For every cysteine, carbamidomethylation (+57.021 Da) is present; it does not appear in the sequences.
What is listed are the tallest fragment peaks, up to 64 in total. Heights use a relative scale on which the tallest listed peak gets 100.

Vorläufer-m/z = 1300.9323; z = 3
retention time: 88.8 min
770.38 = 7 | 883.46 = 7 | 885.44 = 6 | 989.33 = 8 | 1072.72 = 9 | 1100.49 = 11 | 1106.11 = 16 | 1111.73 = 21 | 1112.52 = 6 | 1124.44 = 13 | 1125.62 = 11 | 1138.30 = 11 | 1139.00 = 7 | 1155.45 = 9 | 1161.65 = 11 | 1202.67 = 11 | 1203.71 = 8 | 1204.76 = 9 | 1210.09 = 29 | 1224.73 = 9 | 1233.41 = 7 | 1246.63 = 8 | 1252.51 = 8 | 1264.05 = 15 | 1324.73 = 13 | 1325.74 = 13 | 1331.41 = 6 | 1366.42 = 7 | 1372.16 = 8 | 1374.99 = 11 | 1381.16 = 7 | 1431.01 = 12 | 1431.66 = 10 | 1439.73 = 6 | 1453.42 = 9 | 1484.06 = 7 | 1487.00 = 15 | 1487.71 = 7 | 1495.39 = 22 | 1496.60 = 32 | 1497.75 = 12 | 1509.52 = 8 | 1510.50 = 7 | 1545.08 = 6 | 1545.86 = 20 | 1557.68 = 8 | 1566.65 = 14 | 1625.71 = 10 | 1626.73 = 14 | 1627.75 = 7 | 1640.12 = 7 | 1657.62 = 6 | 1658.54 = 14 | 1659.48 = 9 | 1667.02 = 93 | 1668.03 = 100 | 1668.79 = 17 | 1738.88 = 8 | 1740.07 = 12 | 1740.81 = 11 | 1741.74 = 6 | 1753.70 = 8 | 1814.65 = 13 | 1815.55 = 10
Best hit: LCFFPFVEN[Deamidated]GHSESSGQTHLEGDTVQIICNTGYR (prob. 0.80); alternatively LCFFPFVENGHSESSGQ[Deamidated]THLEGDTVQIICNTGYR (prob. 0.05)
Too few site-determining ions to place the modification firmly.
Measured neutral mass: 3899.775 Da
Labelled peaks, taking the likeliest candidate:
770.38  y(6)
989.33  y(17)(2+)
1124.44  y(9)
1125.62  y(9) isotope
1138.30  b(20)(2+) or b(9)-17
1155.45  b(9)
1210.09  y(32)(3+)
1233.41  y(22)(2+)
1324.73  y(11)
1325.74  y(11) isotope
1431.01  y(26)(2+)
1439.73  y(12)
1453.42  b(26)(2+)
1496.60  y(13)
1497.75  y(13) isotope
1509.52  b(27)(2+)
1545.08  y(28)(2+)
1566.65  b(28)(2+)
1625.71  y(14)
1667.02  y(30)(2+)
1738.88  y(15)
1740.81  y(31)(2+)
1753.70  b(31)(2+)
1814.65  y(32)(2+)

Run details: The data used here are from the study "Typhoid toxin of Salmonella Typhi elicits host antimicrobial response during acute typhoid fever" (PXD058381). Sample from Homo sapiens. Sample details: material: blood plasma, immunodepleted of 14 abundant proteins. The proteins had been digested by trypsin. The mass spectrometer used was LTQ Orbitrap Elite, with CID as the fragmentation method. Fragment tolerance: 0.5 m/z.